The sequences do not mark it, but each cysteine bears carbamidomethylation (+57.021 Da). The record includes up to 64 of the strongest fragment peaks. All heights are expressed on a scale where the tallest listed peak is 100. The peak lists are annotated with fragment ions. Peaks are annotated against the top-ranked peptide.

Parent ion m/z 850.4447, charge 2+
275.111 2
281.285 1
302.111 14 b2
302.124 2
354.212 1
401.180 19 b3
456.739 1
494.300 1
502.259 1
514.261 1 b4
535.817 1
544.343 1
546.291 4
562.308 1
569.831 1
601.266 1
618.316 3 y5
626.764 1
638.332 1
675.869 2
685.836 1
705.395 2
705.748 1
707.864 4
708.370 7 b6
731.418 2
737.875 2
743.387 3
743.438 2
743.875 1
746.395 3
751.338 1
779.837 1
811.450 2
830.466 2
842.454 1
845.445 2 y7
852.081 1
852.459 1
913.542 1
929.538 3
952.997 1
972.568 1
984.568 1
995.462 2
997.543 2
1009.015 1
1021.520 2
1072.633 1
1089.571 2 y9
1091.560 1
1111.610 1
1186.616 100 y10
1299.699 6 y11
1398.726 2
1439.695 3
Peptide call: DWVIPPFNLLENSR
Reliability: 99%
Modified residues: none
Elemental formula: C79H118N20O22
Monoisotopic mass: 1698.8730 Da
Precursor error: +1.1 ppm
Bond coverage: 7 of 13
Protein: Cadherin-1 (LOC113106334, A0A6P6PS88)

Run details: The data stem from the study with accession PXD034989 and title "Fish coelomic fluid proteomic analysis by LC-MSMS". The digest was prepared with trypsin. The instrument was timsTOF Pro.